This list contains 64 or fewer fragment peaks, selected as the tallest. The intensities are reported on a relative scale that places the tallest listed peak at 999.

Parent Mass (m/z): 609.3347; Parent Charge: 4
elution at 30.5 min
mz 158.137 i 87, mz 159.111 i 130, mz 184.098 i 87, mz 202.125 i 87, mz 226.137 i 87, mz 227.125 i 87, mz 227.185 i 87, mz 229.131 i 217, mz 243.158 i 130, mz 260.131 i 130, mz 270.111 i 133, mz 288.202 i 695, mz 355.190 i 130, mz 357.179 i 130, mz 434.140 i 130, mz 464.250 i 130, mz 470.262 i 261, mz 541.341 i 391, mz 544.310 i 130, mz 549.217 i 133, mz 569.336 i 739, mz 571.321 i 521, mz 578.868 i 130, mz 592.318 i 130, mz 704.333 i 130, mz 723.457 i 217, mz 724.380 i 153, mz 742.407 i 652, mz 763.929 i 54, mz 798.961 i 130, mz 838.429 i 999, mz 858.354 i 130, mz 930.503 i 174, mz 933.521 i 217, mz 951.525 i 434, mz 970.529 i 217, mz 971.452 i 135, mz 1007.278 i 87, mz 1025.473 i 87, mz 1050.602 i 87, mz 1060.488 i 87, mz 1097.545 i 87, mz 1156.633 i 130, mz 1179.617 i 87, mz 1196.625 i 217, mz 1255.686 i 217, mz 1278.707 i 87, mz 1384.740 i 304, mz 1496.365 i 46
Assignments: 288.202 (y2+ +IR) | 571.321 (y5+ +PAD) | 970.529 (y9+) | 1156.633 (y11+ +SV) | 1255.686 (y12+ +V) | 1384.740 (y13+ +E) | 742.407 (y14++ +V) | 798.961 (y15++ +I) | 569.336 (b5+) | 838.429 (b8+ +PGD) | 951.525 (b9+ +I) | 1050.602 (b10+ +V) | 1179.617 (b11+ +E) | 1278.707 (b12+ +V) | 227.125 (b4-NH3++) | 933.521 (b9-H2O+) | 724.380 (b14-NH3++) | 541.341 (a5+)
Candidate sequences: {"AREIVPGDIVEVSVGDKVPADIR": 0.90}
PTMs: none
Elemental formula: C106H180N30O35
Calculated monoisotopic mass: 2433.3227 Da
Precursor error: -5.4 ppm
Intensity explained: 61%
Cleavages seen: 9 of 22
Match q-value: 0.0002

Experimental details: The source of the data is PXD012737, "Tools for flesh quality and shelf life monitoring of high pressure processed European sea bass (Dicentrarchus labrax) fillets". The material is from Dicentrarchus labrax. Sample conditions: run type: pooled QC. The peptides come from proteins digested with trypsin. The measurements were made on TripleTOF 5600.